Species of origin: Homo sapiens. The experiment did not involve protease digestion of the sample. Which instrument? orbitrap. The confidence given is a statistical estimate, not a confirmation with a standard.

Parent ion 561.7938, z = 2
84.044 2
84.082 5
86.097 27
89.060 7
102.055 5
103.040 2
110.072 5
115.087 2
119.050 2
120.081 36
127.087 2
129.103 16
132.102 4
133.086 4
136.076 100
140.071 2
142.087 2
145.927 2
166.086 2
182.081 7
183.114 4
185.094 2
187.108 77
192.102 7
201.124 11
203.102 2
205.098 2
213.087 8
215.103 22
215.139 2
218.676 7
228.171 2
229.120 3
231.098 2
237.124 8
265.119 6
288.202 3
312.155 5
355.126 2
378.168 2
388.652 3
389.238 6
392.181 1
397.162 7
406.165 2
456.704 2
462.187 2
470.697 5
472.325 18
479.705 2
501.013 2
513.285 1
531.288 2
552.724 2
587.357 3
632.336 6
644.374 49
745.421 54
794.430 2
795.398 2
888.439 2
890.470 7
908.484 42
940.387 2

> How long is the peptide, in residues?
The peptide has 10 residues.

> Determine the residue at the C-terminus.
Residue: leucine or isoleucine (L/I).

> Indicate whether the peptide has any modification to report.
None to report.

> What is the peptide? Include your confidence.
DVYTGDALRI
P(correct): 99%

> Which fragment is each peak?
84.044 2 unknown
84.082 5 unknown
86.097 27 L/I immonium
89.060 7 unknown
102.055 5 unknown
103.040 2 unknown
110.072 5 unknown
115.087 2 unknown
119.050 2 unknown
120.081 36 unknown
127.087 2 unknown
129.103 16 unknown
132.102 4 y1
133.086 4 unknown
136.076 100 Y immonium
140.071 2 unknown
142.087 2 unknown
145.927 2 unknown
166.086 2 unknown
182.081 7 unknown
183.114 4 unknown
185.094 2 unknown
187.108 77 a2
192.102 7 unknown
201.124 11 unknown
203.102 2 unknown
205.098 2 unknown
213.087 8 unknown
215.103 22 b2
215.139 2 unknown
218.676 7 unknown
228.171 2 unknown
229.120 3 unknown
231.098 2 unknown
237.124 8 int(YT-CO)
265.119 6 int(YT)
288.202 3 y2
312.155 5 unknown
355.126 2 unknown
378.168 2 b3
388.652 3 unknown
389.238 6 unknown
392.181 1 unknown
397.162 7 unknown
406.165 2 unknown
456.704 2 unknown
462.187 2 unknown
470.697 5 unknown
472.325 18 y4
479.705 2 unknown
501.013 2 unknown
513.285 1 unknown
531.288 2 unknown
552.724 2 unknown
587.357 3 y5
632.336 6 unknown
644.374 49 y6
745.421 54 y7
794.430 2 unknown
795.398 2 unknown
888.439 2 unknown
890.470 7 y8-H2O
908.484 42 y8
940.387 2 unknown

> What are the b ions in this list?
b2 and b3.

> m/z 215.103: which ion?
You are looking at b2 at m/z 215.103, which corresponds to the first 2 residues (DV), charge 1+.

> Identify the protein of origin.
Proteasome subunit beta type-1 (PSMB1, P20618), residues 214 to 223.

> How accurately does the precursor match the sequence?
The deviation from the calculated m/z of 561.7931 is +1.2 ppm.